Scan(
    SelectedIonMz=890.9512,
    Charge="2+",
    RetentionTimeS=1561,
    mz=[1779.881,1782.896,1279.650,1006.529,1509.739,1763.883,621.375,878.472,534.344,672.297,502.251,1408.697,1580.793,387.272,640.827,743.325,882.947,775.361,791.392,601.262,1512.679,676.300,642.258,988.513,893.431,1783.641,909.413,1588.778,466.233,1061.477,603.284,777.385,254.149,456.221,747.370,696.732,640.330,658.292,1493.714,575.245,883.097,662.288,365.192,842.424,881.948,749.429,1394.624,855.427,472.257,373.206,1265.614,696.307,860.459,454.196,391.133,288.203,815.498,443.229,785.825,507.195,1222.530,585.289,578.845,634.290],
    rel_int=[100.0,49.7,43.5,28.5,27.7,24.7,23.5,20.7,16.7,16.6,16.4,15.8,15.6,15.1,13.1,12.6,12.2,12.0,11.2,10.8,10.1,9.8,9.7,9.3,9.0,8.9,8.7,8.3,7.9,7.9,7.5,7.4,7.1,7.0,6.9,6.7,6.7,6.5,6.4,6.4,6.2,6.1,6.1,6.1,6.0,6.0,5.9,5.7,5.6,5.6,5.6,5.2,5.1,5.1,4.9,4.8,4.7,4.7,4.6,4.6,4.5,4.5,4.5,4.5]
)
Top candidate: VTATEC(cam)IQEQSFVIR [0.99]
PTMs: carbamidomethylation on C6
Precursor mass error: +3.0 ppm
Bonds covered: 12 of 14
Protein: Integrin beta-2 (ITGB2, P05107)
Protein's organism: Homo sapiens
Order not shown by the fragments: V1-T2, I14-R15
Fragment assignments: 288.203 (y2); 387.272 (y3); 534.344 (y4); 621.375 (y5); 749.429 (y6); 878.472 (y7); 1006.529 (y8); 1279.650 (y10); 640.330 (y10++); 1408.697 (y11); 1509.739 (y12); 1580.793 (y13); 373.206 (b4); 502.251 (b5); 662.288 (b6); 775.361 (b7); 1394.624 (b12); 1493.714 (b13); 860.459 (y7-H2O); 988.513 (y8-H2O); 254.149 (b3-H2O); 1588.778 (b14-H2O); 634.290 (a6); 747.370 (a7); 881.948 (p-H2O++)

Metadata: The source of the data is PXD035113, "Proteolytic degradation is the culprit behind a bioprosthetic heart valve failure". In terms of species, the sample is from Homo sapiens. The study asks which factors drive structural valve deterioration of bioprosthetic heart valves fixed with ethylene glycol diglycidyl ether (EGDE) instead of glutaraldehyde. Proteomes of EGDE-treated bioprosthetic valves explanted because of structural valve deterioration were compared with native aortic valves excised for calcific aortic valve disease. Protein digestion was performed with trypsin. What were the spectra measured on? maXis.